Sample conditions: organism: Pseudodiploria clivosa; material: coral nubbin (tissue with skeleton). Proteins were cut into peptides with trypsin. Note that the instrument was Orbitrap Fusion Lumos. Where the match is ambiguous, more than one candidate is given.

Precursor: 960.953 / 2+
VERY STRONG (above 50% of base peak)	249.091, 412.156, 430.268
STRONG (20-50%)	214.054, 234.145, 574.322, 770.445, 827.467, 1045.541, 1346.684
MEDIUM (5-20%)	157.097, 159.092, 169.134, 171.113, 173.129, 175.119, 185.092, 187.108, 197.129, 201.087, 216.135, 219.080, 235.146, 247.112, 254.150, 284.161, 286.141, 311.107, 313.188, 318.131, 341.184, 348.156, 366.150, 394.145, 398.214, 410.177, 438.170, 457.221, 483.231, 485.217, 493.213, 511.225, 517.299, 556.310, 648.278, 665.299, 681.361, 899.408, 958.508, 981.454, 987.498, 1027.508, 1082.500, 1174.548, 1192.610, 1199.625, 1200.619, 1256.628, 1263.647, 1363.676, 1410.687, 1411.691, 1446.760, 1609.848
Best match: TM(+15.99)YVM(+15.99)AFSMGPVGSPVSK
Estimated confidence: confident
Modified residues: oxidation on M2 and oxidation on M5 | Elemental formula: C84H133N19O26S3 | Calculated monoisotopic mass: 1919.8831 Da | Intensity explained: 75% | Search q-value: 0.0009 | Neutral mass: 1919.891 Da
Peaks accounted for: int. VG (157.097) | int. PV-28 (169.134) | b2-64 (185.092) | int. VS (187.108) | int. PV (197.129) | y2-18 (216.135) | int. M(+15.99)A (219.080) | y2 (234.145) | int. VM(+15.99) (247.112) | b2 (249.091) | int. GPV (254.150) | int. SPV (284.161) | int. M(+15.99)Y (311.107) | int. PVGS (341.184) | b3-64 (348.156) | int. M(+15.99)AF (366.150) | b3-18 (394.145) | int. M(+15.99)YV (410.177) | b3 (412.156) | y4 (430.268) | a4 (483.231) | b4-18 (493.213) | b4 (511.225) | y5 (517.299) | y6-18 (556.310) | y6 (574.322) | b6-64 (665.299) | y8 (770.445) | y9 (827.467) | b8-64 (899.408) | y10 (958.508) | y11 (1045.541) | y12 (1192.610) | y13 (1263.647) | y14-64 (1346.684) | y14 (1410.687) | y14 13C (1411.691)